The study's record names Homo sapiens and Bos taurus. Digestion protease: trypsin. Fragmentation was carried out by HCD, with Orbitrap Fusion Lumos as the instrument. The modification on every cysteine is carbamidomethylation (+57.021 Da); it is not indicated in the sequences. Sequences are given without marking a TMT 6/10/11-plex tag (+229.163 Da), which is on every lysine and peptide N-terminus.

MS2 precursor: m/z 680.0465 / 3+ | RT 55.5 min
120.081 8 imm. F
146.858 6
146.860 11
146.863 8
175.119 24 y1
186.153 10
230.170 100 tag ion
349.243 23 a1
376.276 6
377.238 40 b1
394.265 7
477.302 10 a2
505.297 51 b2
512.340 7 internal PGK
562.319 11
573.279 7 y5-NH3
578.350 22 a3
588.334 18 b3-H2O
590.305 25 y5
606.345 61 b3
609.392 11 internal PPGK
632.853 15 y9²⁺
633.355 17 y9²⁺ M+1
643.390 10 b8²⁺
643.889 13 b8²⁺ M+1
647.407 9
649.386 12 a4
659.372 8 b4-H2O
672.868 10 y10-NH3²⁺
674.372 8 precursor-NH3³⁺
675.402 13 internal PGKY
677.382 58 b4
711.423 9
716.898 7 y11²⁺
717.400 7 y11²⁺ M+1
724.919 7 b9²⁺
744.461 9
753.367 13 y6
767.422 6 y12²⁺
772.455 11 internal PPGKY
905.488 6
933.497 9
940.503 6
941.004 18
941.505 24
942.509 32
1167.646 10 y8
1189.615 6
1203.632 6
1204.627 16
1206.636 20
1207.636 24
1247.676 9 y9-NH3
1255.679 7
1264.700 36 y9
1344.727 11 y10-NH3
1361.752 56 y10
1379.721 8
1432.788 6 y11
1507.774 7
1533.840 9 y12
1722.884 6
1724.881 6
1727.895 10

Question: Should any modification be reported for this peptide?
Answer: None to report.

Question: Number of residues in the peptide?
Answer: It has 14 residues.

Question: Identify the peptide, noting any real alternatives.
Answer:
1) FQTAPPGKYPNGFR	0.99

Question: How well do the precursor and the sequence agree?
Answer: Theoretical m/z = 680.0473, thus error = -1.2 ppm.

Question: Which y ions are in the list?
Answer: y1, y5, y6, y8, y9, y10, y11 and y12.